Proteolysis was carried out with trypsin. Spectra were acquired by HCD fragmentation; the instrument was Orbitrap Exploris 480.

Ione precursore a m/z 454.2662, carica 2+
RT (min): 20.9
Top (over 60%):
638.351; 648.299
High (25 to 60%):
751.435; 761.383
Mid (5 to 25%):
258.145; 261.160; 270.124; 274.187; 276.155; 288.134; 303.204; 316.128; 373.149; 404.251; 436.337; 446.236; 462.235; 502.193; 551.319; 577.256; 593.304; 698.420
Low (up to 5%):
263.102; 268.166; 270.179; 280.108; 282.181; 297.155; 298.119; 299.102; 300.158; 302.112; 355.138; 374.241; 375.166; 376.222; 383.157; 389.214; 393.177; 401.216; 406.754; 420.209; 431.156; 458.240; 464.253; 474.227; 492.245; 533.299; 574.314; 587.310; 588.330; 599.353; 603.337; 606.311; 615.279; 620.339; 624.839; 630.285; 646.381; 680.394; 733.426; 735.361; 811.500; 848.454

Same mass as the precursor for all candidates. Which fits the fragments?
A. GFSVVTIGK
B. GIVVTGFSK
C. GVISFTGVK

C.

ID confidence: 0.99
Matched peaks:
* 258.145 = internal-TGV
* 270.179 = b3
* 303.204 = y3
* 376.222 = y7^2
* 393.177 = internal-SFTG
* 404.251 = y4
* 551.319 = y5
* 620.339 = y6-H2O
* 638.351 = y6
* 733.426 = y7-H2O
* 751.435 = y7